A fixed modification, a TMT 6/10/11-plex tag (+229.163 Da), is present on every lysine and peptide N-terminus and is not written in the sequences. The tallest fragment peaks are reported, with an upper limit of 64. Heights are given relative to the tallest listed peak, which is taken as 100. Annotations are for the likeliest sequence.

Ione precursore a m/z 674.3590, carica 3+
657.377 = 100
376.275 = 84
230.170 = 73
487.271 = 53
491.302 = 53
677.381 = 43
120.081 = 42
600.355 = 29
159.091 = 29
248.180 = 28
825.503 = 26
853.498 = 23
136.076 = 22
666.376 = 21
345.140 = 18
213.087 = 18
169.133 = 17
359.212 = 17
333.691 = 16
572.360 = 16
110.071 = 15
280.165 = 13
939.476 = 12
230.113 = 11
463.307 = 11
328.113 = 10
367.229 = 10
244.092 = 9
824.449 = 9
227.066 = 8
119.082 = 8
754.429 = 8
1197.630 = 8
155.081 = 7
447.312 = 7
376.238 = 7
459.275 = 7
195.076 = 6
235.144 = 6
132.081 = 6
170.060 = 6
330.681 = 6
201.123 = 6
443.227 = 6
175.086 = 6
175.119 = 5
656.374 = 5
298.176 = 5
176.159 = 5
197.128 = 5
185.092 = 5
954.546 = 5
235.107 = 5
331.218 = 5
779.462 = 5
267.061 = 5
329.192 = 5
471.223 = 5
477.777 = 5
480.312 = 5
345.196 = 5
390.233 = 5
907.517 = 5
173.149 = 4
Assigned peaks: y1 +K (376.275) | y2 +D (491.302) | y3 +W (677.381) | y4 +F (824.449) | y5 +D (939.476) | b1 +E (359.212) | b2 +Q (487.271) | b3 +L (600.355) | b4 +G (657.377) | b5 +P (754.429) | b6 +V (853.498) | b7 +T (954.546) | b9 +QD (1197.630) | y3-NH3^2+ (330.681) | a1 (331.218) | a2 (459.275) | a3 (572.360) | a6 (825.503) | int GP (155.081) | int PV-CO (169.133) | int PV (197.128) | int VT (201.123) | int TQ (230.113) | int QD (244.092) | int PVT-H2O (280.165) | int PVT (298.176) | int TQD (345.140) | immonium F (120.081) | immonium W (159.091) | intact tag (230.170)
Peptide: EQLGPVTQDFWDK
Match probability: 99%
PTMs: only the fixed ones
Monoisotopic mass: 2020.0671 Da
Precursor error: -5.9 ppm
Bond coverage: 12 of 12
From protein: Apolipoprotein A-I (APOA1, A0A9L0RR06)
Residues: 85-97

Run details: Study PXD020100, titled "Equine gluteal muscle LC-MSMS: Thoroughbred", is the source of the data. Derived from Equus caballus. Conditions of this sample: strain: Thoroughbred; material: gluteus medius muscle; mixed groups: 5 RER-susceptible and 5 control horses in one TMT11 multiplex. enzyme=trypsin. Data acquired on Q Exactive HF.